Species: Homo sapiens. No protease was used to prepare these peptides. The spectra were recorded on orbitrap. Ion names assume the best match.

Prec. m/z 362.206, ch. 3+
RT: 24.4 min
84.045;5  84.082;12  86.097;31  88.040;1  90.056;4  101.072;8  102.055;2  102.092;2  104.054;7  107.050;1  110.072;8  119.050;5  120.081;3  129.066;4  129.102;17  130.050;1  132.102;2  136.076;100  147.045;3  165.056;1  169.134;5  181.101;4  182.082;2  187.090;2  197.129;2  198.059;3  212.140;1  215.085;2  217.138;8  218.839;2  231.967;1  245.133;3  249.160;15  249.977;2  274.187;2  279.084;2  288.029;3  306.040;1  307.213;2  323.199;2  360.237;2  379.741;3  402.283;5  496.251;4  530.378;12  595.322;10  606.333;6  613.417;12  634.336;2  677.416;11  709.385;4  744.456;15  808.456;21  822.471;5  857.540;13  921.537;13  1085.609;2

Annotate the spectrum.
274.187 y2 +RV | 402.283 y3 +K | 530.378 y4 +K | 677.416 y5 +M[Oxidation] | 808.456 y6 +M | 921.537 y7 +L | 613.417 y5-CH4SO | 744.456 y6-CH4SO | 857.540 y7-CH4SO | 249.160 a2 | 217.138 int LM-CO | 245.133 int LM | 279.084 int MM[Oxidation] | 84.082 imm K-NH3 | 86.097 imm L/I | 104.054 imm M | 136.076 imm Y

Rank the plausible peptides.
YLMM[Oxidation]KKRV
Match confidence: 95%

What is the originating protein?
Dual specificity protein phosphatase 4 (DUSP4, Q13115), residues 294 to 301.

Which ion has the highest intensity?
The peak at m/z 136.076 belongs to imm Y, i.e. the immonium ion of tyrosine.